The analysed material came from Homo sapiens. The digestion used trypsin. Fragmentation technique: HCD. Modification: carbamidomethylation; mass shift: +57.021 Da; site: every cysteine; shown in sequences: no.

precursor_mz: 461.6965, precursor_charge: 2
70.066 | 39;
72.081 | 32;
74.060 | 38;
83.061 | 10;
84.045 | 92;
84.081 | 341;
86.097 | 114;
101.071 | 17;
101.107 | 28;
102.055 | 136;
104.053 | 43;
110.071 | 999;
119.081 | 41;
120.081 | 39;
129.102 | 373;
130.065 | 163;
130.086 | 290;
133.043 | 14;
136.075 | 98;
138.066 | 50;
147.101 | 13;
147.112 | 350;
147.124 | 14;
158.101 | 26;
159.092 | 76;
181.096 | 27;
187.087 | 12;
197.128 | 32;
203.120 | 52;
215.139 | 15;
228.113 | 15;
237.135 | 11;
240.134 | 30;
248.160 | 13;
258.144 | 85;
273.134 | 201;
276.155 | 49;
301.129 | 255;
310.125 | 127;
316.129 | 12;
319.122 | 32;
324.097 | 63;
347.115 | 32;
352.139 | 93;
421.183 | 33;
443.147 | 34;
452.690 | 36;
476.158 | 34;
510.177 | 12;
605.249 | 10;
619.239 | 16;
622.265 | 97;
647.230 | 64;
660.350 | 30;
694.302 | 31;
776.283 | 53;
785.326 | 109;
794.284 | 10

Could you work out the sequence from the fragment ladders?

The precursor appears at m/z 461.6965 with charge 2+; its neutral mass is 921.378 Da.

y fragments, read from the C-terminus, starting with one water and one proton (19.018):
y1 147.112: +128.094 = K
y2 276.155: +129.043 = E
y4 622.265: +346.110 = a gap that may be C(+57.02) + W (this step gives no order)
y5 785.326: +163.061 = Y
Step from the final y ion to the whole peptide (MH+): 137.06 = H

b series | from N-terminus | start H+ (1.007):
b2 301.129: +300.122 = a gap that may be H + Y, or N + W (this step gives no order)
b(n) 776.283: +475.154 = an unread stretch
How far from the last b ion to MH+ minus water? 128.09 = K

Sequence with mass gaps: HY{346.110}EK.

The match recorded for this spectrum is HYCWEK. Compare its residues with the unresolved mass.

C[Carbamidomethyl]W accounts for the 346.110 gap (calc. 346.110).
The whole peptide comes to 921.380 Da, against 921.378 measured.

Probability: 90%
Fragment matches: 84.045 [immonium E-H2O], 84.081 [immonium K-NH3], 101.107 [immonium K], 102.055 [immonium E], 110.071 [immonium H], 129.102 [y1-H2O], 130.086 [y1-NH3], 133.043 [immonium C(cam)], 136.075 [immonium Y], 147.112 [y1], 159.092 [immonium W], 258.144 [y2-H2O], 273.134 [a2], 276.155 [y2], 301.129 [b2], 316.129 [WE internal], 319.122 [CW-CO internal], 347.115 [CW internal], 443.147 [b3-H2O], 452.690 [precursor-H2O(2+)], 476.158 [CWE internal], 510.177 [YCW internal], 622.265 [y4], 776.283 [b5], 785.326 [y5]